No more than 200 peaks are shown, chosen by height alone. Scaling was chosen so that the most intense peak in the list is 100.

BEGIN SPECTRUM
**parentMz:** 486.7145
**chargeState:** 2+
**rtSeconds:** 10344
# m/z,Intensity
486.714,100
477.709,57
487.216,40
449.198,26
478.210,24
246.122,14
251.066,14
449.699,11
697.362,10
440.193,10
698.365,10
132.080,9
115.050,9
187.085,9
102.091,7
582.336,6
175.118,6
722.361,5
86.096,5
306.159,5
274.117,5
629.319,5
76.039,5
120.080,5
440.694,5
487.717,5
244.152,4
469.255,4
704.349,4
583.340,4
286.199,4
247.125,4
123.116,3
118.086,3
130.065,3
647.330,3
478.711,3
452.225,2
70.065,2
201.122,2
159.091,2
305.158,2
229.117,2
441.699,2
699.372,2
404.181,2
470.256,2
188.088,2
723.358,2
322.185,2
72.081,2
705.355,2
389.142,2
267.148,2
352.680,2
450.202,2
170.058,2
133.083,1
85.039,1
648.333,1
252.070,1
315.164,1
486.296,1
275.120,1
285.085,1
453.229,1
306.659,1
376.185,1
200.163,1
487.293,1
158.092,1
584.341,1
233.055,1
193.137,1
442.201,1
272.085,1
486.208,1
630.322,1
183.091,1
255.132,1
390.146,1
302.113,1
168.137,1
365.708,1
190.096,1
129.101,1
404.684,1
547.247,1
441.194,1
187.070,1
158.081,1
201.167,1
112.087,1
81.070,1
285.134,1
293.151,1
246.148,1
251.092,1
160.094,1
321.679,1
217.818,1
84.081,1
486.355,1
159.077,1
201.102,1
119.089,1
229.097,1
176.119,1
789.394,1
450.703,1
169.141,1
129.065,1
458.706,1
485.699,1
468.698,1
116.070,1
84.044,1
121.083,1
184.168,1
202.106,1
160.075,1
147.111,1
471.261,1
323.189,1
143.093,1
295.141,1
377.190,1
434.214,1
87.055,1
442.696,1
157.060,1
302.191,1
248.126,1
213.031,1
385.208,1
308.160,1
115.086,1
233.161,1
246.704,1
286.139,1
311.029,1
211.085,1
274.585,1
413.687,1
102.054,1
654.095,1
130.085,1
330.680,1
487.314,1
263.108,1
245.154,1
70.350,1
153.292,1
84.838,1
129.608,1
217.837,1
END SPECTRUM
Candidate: WSDYVM(ox)R
Certainty: 0.75
Other contenders: anything else 0.25
Observed mass: 971.414 Da
Fragment matches: V immonium (72.081); R-17 immonium (112.087); y(1)-17 (158.092); W immonium (159.091); W immonium 13C (160.094); y(1) (175.118); y(1) 13C (176.119); a(2) (246.122); a(2) 13C (247.125); a(2) 13C2 (248.126); b(2) (274.117); b(2) 13C (275.120); b(3) (389.142); b(3) 13C (390.146); precursor-18^2 (477.709); precursor-18^2 13C (478.210); precursor-18^2 13C2 (478.711); precursor^2 (486.714); precursor^2 13C (487.216); precursor^2 13C2 (487.717)

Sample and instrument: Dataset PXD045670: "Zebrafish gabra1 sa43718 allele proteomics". Organism(s): Danio rerio. Recorded for this sample: material: whole brain homogenate. The digestion used trypsin. Mass spectrometer: Q Exactive.